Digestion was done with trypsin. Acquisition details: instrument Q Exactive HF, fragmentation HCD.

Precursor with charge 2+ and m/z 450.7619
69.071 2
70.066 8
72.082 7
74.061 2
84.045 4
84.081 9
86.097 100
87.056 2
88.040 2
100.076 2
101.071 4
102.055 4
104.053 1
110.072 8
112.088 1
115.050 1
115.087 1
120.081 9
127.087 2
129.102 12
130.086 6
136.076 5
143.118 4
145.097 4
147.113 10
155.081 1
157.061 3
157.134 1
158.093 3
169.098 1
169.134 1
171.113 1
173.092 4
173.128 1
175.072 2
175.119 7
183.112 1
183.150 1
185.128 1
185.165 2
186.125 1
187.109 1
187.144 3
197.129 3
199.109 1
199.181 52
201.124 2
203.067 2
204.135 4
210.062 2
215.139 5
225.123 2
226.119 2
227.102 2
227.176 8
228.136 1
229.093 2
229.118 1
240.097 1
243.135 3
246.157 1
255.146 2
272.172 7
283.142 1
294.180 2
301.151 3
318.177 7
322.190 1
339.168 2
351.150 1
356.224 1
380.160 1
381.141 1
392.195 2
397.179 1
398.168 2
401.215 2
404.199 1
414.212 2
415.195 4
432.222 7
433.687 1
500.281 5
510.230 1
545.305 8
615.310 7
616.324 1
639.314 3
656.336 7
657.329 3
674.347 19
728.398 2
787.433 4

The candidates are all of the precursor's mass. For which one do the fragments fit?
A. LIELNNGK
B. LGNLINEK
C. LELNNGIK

LIELNNGK, labeled A. Count of matched b and y ions: 8 for A, 3 for B and 5 for C.

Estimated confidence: confident
Peak labels: {"84.05": "immonium E-H2O", "84.08": "immonium K-NH3", "86.10": "immonium L/I", "87.06": "immonium N", "102.06": "immonium E", "129.10": "y1-H2O+", "130.09": "y1-NH3+", "147.11": "y1+", "186.13": "y2-H2O+", "187.11": "y2-NH3+", "199.18": "a2+", "204.14": "y2+", "215.14": "internal IE-CO", "225.12": "internal IE-H2O", "227.18": "b2+", "228.14": "internal LN", "229.09": "internal NN", "243.14": "internal IE", "301.15": "y3-NH3+", "318.18": "y3+", "414.21": "y4-H2O+", "415.20": "y4-NH3+", "432.22": "y4+", "545.31": "y5+", "656.34": "y6-H2O+", "674.35": "y6+", "787.43": "y7+"}